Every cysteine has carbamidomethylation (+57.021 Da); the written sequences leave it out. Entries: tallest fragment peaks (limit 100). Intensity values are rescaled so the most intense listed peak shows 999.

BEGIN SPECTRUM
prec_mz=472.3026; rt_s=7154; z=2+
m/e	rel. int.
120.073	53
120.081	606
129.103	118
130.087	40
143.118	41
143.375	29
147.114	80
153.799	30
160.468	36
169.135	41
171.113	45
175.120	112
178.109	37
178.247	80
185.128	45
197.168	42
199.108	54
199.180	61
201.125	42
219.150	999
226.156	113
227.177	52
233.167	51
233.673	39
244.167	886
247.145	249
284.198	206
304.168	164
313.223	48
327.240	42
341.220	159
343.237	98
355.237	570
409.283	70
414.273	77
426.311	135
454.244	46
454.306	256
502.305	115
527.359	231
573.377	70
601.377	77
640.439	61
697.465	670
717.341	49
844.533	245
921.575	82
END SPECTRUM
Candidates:
1) VFGILAVPK (99%)
Modifications: none | Formula: C47H78N10O10 | Calculated mass: 942.5902 Da | Mass error: +0.4 ppm | Bonds covered: 8 of 8 | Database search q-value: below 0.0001 | From protein: Nidogen (nid-1, Q93791) | Taxon: Caenorhabditis elegans | Stretches of unproven order: none
Fragment assignments: 147.114 = y1 +K, 244.167 = y2 +P, 343.237 = y3 +V, 414.273 = y4 +A, 527.359 = y5 +L, 640.439 = y6 +I, 697.465 = y7 +G, 844.533 = y8 +F, 247.145 = b2 +VF, 304.168 = b3 +G, 601.377 = b6 +ILA, 129.103 = y1-H2O, 130.087 = y1-NH3, 226.156 = y2-H2O, 219.150 = a2, 573.377 = a6, 143.118 = internal GI-CO, 171.113 = internal GI, 185.128 = internal LA, 199.180 = internal IL-CO, 227.177 = internal IL, 284.198 = internal GIL, 355.237 = internal GILA, 120.081 = imm(F)

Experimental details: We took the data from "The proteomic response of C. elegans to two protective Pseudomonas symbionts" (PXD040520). The origin of the sample is Caenorhabditis elegans. Digestion protease: trypsin. Fragment spectra were generated by HCD and measured on Orbitrap Fusion Lumos.